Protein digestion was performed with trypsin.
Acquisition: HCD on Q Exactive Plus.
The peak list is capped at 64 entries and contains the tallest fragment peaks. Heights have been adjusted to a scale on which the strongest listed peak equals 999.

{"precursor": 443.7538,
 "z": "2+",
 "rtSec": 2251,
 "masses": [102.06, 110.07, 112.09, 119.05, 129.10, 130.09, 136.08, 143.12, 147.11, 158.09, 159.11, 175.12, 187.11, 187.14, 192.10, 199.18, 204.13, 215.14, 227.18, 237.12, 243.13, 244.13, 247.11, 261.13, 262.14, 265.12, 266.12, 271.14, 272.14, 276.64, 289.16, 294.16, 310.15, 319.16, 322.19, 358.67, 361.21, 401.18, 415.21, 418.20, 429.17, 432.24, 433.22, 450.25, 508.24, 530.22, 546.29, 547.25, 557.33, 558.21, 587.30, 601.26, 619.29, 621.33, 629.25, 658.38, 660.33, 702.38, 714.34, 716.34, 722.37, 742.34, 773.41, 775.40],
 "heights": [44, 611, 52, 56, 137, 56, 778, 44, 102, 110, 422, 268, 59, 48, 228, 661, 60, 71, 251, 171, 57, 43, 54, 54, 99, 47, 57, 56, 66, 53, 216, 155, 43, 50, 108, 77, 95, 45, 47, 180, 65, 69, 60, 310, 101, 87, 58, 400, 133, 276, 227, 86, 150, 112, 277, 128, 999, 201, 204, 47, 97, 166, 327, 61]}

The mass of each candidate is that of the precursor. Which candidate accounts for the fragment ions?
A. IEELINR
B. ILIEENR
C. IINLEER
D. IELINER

Pick B, ILIEENR.

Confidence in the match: 0.99
Labelled peaks: 175.12 y1 +R | 289.16 y2 +N | 418.20 y3 +E | 547.25 y4 +E | 660.33 y5 +I | 773.41 y6 +L | 227.18 b2 +IL | 158.09 y1-NH3 | 272.14 y2-NH3 | 401.18 y3-NH3 | 530.22 y4-NH3 | 199.18 a2 | 102.06 imm. E | 112.09 imm. R-NH3